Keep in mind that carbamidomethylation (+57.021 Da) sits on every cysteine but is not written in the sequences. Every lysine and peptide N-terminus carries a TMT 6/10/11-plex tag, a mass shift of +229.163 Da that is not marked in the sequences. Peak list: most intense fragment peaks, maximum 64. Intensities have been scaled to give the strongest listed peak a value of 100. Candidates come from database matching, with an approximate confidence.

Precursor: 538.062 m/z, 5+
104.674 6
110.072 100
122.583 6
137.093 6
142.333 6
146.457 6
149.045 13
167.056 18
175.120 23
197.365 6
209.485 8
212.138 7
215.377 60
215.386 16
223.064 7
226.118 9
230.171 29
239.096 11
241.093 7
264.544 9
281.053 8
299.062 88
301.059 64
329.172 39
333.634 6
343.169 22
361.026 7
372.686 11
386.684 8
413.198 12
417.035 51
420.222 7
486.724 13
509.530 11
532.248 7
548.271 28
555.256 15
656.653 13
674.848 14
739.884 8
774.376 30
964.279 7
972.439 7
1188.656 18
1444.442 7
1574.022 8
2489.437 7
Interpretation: CTGHSAEHTQCGKPQESTGR
Match confidence: 99%
Mods: only the fixed ones | Calculated mass: 2685.2753 Da | Bonds covered: 10 of 19 | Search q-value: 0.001 | Taxon: Homo sapiens
Peak assignments: 110.072: immonium H, 175.120: y1, 230.171: whole tag, 343.169: b4 2+, 386.684: b5 2+, 413.198: b6-H2O 2+, 420.222: y4, 486.724: b7 2+, 548.271: b3, 555.256: b8 2+, 674.848: y10 2+, 774.376: y7, 972.439: b7, 1188.656: y9

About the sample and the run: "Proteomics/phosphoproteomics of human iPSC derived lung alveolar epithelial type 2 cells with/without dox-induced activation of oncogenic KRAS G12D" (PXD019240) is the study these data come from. Sample organism: Homo sapiens. Sample details: strain: iPSC line with NKX2-1 GFP and SFTPC tdTomato reporters; material: iPSC-derived alveolar epithelial type 2 cells; genotype: doxycycline-inducible KRAS G12D in AAVS1; extract: whole proteome; tmt mix: doxycycline vs vehicle. The peptides result from digestion with trypsin. Instrument used: Q Exactive HF-X. Fragments with a clear isotope pattern were recalculated as singly charged ions.